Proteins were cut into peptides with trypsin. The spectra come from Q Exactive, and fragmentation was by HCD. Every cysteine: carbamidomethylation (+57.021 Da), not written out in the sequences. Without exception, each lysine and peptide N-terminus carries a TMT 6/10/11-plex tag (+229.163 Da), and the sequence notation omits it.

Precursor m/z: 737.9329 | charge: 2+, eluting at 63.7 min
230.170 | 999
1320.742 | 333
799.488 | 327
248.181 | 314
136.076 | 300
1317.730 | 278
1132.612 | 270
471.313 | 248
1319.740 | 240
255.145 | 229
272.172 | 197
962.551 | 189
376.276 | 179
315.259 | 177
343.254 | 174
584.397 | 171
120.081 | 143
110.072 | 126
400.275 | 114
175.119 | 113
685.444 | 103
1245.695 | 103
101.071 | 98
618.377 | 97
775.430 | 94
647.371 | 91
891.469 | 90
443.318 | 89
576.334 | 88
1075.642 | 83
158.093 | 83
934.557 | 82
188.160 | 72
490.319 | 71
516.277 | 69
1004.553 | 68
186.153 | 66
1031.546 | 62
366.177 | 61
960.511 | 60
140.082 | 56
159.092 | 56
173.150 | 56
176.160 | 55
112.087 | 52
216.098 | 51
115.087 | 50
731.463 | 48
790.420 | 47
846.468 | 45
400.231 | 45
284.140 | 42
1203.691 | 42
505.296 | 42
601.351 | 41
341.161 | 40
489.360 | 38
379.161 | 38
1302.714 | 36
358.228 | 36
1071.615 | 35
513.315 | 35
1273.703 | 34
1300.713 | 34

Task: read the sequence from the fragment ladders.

The precursor sits at m/z 737.9329 with charge 2+, so the neutral mass is 1473.851 Da.

Start at 19.018 (water plus a proton) and follow the y series from the C-terminus:
y1 175.119: +156.101 = R
y2 272.172: +97.053 = P
y3 400.231: +128.059 = Q
y4 513.315: +113.084 = L/I
y6 790.420: +277.105 = a gap, perhaps N + Y
y7 891.469: +101.049 = T
y8 1004.553: +113.084 = L/I
y(n) 1132.612: +128.059 = a gap, perhaps Q, or A + G
Gap from the last y ion to MH+: 342.25 = L/I with the terminal +229.16

b ladder, starting at 1.007 for a proton, read from the N-terminus:
b1 343.254: +342.247 = L/I with the terminal +229.16
b2 400.275: +57.021 = G
b3 471.313: +71.038 = A
b4 584.397: +113.084 = L/I
b5 685.444: +101.047 = T
b6 799.488: +114.044 = N
b7 962.551: +163.063 = Y
b8 1075.642: +113.091 = L/I
b9 1203.691: +128.049 = Q
Last b ion to whole peptide (MH+, less water): 253.16 = a gap, perhaps P + R

The peptide matched here is LGALTNYLQPR; its mass is calculated as 1473.851 Da. Note that the steps do not separate L from I.

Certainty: 99%
Ion assignments: 101.071 is Imm-Q; 112.087 is Imm-R-NH3; 136.076 is Imm-Y; 158.093 is y1-NH3; 175.119 is y1; 216.098 is internal-TN; 230.170 is cleaved tag; 255.145 is y2-NH3; 272.172 is y2; 315.259 is a1; 343.254 is b1; 379.161 is internal-TNY; 400.231 is y3; 400.275 is b2; 443.318 is a3; 471.313 is b3; 513.315 is y4; 584.397 is b4; 685.444 is b5; 790.420 is y6; 799.488 is b6; 891.469 is y7; 934.557 is a7; 962.551 is b7; 1004.553 is y8; 1075.642 is b8; 1132.612 is y10; 1203.691 is b9